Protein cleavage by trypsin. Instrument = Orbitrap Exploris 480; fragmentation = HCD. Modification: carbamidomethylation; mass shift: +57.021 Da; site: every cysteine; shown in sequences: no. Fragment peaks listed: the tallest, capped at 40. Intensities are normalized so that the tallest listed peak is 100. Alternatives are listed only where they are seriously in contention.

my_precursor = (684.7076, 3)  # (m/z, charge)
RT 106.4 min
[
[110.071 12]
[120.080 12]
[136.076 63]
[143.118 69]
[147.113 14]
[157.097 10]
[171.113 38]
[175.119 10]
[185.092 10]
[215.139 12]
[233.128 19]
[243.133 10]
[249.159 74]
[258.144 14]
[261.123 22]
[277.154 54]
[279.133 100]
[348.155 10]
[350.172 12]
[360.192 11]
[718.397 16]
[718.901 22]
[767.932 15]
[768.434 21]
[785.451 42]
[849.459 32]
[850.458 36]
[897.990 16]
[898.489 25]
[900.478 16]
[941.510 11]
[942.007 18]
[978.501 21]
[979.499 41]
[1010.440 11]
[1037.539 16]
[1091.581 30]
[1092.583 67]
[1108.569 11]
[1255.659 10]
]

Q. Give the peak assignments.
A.
175.119,y1 +R
785.451,y7
900.478,y8 +D
1037.539,y9 +H
1108.569,y10 +A
718.397,y13++ +LTL
767.932,y14++ +V
849.459,y15++ +Y
897.990,y16++ +P
941.510,y17++ +S
171.113,b2 +GI
258.144,b3 +S
143.118,a2
348.155,internal SPY
360.192,internal PYV
110.071,immonium H
136.076,immonium Y
718.901,y13++ M+1
768.434,y14++ M+1
898.489,y16++ M+1
942.007,y17++ M+1

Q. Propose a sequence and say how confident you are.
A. GISPYVLTLAHDPETLAVR, 99%